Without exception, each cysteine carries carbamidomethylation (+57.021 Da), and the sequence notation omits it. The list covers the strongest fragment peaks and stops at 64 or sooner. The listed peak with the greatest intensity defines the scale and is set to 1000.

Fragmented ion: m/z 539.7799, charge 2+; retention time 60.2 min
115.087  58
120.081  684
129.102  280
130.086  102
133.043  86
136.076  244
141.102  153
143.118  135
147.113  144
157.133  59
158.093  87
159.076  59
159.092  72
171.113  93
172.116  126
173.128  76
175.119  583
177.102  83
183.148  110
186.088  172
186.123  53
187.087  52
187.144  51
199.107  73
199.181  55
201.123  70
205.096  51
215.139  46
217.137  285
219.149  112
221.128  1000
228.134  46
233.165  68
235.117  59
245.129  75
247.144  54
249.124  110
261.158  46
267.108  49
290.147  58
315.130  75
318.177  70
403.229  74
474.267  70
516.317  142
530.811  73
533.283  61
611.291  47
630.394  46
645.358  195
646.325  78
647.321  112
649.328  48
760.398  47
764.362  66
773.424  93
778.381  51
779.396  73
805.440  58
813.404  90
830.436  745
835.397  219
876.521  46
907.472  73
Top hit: TFGQEIIDR
Certainty: 99%
Formula: C47H75N13O16 | Calculated monoisotopic mass: 1077.5455 Da | Precursor error: -0.2 ppm | Share of listed intensity explained: 50% | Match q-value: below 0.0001 | Order not fixed by the main ion series: T1-F2
What each peak is:
115.087  58 "unassigned"
120.081  684 "imm. F"
129.102  280 "unassigned"
130.086  102 "unassigned"
133.043  86 "unassigned"
136.076  244 "unassigned"
141.102  153 "unassigned"
143.118  135 "unassigned"
147.113  144 "unassigned"
157.133  59 "unassigned"
158.093  87 "y1-NH3"
159.076  59 "unassigned"
159.092  72 "unassigned"
171.113  93 "unassigned"
172.116  126 "unassigned"
173.128  76 "unassigned"
175.119  583 "y1"
177.102  83 "int(FG-CO)"
183.148  110 "unassigned"
186.088  172 "int(GQ)"
186.123  53 "unassigned"
187.087  52 "unassigned"
187.144  51 "unassigned"
199.107  73 "unassigned"
199.181  55 "unassigned"
201.123  70 "unassigned"
205.096  51 "int(FG)"
215.139  46 "unassigned"
217.137  285 "unassigned"
219.149  112 "unassigned"
221.128  1000 "a2"
228.134  46 "unassigned"
233.165  68 "unassigned"
235.117  59 "unassigned"
245.129  75 "unassigned"
247.144  54 "unassigned"
249.124  110 "b2"
261.158  46 "unassigned"
267.108  49 "unassigned"
290.147  58 "y2"
315.130  75 "int(GQE)"
318.177  70 "unassigned"
403.229  74 "y3"
474.267  70 "unassigned"
516.317  142 "y4"
530.811  73 "unassigned"
533.283  61 "unassigned"
611.291  47 "unassigned"
630.394  46 "unassigned"
645.358  195 "y5"
646.325  78 "unassigned"
647.321  112 "unassigned"
649.328  48 "unassigned"
760.398  47 "unassigned"
764.362  66 "unassigned"
773.424  93 "y6"
778.381  51 "unassigned"
779.396  73 "unassigned"
805.440  58 "unassigned"
813.404  90 "y7-NH3"
830.436  745 "y7"
835.397  219 "unassigned"
876.521  46 "unassigned"
907.472  73 "unassigned"

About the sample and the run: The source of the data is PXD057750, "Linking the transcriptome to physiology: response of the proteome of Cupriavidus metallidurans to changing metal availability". Organism of origin: Cupriavidus metallidurans CH34. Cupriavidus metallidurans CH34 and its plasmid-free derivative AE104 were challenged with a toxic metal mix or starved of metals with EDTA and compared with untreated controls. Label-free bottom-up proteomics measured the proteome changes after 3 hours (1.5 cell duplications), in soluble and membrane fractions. Recorded for this sample: medium: Tris-buffered mineral salt medium with sodium gluconate. Cleaved with trypsin. Spectra were recorded on Orbitrap Exploris 480 using HCD fragmentation.